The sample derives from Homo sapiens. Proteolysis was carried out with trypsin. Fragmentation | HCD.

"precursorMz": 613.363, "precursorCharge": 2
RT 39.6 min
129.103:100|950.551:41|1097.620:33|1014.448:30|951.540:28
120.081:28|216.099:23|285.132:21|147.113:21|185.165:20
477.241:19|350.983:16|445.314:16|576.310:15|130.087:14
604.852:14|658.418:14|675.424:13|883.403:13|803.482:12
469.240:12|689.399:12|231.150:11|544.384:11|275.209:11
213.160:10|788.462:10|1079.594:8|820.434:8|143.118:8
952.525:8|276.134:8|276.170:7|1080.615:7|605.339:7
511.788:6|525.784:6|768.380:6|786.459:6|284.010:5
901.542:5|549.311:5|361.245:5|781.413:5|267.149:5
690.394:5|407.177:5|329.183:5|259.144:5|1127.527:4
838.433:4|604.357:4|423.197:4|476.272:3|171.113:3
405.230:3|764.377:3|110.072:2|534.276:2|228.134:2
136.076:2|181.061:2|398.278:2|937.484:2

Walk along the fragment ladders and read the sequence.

The precursor is at m/z 613.363, its charge is 2+, and its neutral mass is 1224.711 Da.

The y ions, taken from the C-terminus, build up from water plus a proton (19.018):
y1 147.113: +128.095 = K
y2 275.209: +128.096 = K
y4 445.314: +170.105 = a gap that fits A + V, or G + L/I (order open)
y5 544.384: +99.070 = V
y6 675.424: +131.040 = M
y7 803.482: +128.058 = Q
y8 950.551: +147.069 = F
y9 1097.620: +147.069 = F
Mass difference, last y ion to MH+: 128.10 = K

Take a proton (1.007) as the start and read the b series from the N-terminus:
b2 276.170: +275.163 = a gap that fits F + K (order open)
b? 781.413: +505.243 = a gap of unknown composition
b? 838.433: +57.020 = G
Step from the last b ion to MH+ less water: 369.28 = a gap of unknown composition

Across the two ladders, b 838.433 to the complement of y 275.209: 113.08 = L/I

So the match is KFFQMVGLKK, and its mass works out to 1224.705 Da. Telling L from I takes more than these masses.

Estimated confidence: 99%
Peak identities: 120.081 -> Imm-F; 129.103 -> y1-18; 130.087 -> y1-17; 147.113 -> y1; 259.144 -> b2-17; 275.209 -> y2; 276.170 -> b2; 398.278 -> int. VGLK; 405.230 -> b3-18; 407.177 -> int. FQM; 445.314 -> y4; 534.276 -> b4-17; 544.384 -> y5; 549.311 -> y9^2; 604.357 -> prec-18^2; 604.852 -> prec-17^2; 675.424 -> y6; 764.377 -> b6-17; 781.413 -> b6; 786.459 -> y7-17; 803.482 -> y7; 838.433 -> b7; 950.551 -> y8; 1097.620 -> y9